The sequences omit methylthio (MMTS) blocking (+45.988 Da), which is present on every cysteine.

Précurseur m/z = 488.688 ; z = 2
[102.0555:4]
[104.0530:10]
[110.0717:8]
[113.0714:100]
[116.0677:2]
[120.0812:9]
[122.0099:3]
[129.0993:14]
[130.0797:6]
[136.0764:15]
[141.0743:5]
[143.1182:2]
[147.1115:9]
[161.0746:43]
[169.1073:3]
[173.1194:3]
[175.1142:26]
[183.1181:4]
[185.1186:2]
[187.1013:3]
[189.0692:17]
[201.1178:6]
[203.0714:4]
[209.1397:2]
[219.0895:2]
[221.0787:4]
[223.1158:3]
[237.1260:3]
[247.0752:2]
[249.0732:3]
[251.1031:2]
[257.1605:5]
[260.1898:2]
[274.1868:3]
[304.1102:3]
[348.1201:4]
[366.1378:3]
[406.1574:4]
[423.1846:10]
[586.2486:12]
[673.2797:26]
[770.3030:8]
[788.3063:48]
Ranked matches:
1) GMDSYCVR: very strong, 99%
PTMs: only the fixed ones
Chemical formula: C38H61N11O13S3
Backbone bonds with an ion: 5 of 7
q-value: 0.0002
Measured neutral mass: 975.361 Da
Order not fixed by the main ion series: G1-M2, V7-R8
Matched peaks: y6 (788.3063); a2 (161.0746); y5 (673.2797); b2 (189.0692); Imm-Y (136.0764); y4 (586.2486); Imm-M (104.0530); y3 (423.1846); y6-H2O (770.3030); y2-NH3 (257.1605); y3-NH3 (406.1574); CV-CO internal (221.0787); y2 (274.1868); CV internal (249.0732); MD internal (247.0752); SY internal (251.1031)

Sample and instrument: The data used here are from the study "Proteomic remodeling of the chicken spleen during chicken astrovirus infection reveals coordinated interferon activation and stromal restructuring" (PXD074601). Organism: Gallus gallus. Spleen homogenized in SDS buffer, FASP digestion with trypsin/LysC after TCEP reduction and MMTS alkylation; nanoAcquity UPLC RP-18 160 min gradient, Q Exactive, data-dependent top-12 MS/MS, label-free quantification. Sample conditions: strain: specific-pathogen-free White Leghorn; material: spleen; time: 4 days post-infection. Cleavage enzyme: trypsin. Data acquired on Q Exactive.